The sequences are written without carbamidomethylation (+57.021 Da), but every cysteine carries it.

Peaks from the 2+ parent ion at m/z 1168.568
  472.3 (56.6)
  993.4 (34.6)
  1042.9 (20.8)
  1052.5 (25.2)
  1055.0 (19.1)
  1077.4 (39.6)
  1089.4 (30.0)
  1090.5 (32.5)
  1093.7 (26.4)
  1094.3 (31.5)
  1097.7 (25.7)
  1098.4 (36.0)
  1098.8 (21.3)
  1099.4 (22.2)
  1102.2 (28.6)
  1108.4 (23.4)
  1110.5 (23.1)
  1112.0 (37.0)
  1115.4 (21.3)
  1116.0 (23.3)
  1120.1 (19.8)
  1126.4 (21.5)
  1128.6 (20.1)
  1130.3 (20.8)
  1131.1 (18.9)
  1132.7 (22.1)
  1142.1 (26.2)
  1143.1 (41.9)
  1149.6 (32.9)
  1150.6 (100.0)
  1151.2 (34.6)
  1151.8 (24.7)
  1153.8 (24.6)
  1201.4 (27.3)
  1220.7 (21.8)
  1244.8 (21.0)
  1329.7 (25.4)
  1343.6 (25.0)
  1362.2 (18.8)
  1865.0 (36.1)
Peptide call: [+42.0106]-METEAVVNTVAGVDCFVSLPR
Chance of being right: 0.90
Modifications: acetylation on the N-terminus | Formula: C100H162N26O34S2 | Monoisotopic mass: 2335.1188 Da | Matched intensity: 20% | Bond coverage: 5 of 20 | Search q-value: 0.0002 | Measured neutral mass: 2335.121 Da | Order taken from the database: M1-V10, D14-V17, S18-R21
Annotated peaks:
y4	472.3
y8	993.4
y10	1149.6
y11	1220.7
b12	1244.8
b13	1343.6
b17	1865.0

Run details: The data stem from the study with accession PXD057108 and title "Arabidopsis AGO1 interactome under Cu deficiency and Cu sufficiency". The material is from Arabidopsis thaliana. Experimental condition: strain: Col-0; material: seedlings; time: 12 days growth; extract: Strep-Tactin affinity purification of TST-AGO1 complexes. The peptides come from proteins digested with trypsin. The mass spectrometer used was Orbitrap Fusion, with CID as the fragmentation method. Fragment tolerance: 0.5 m/z.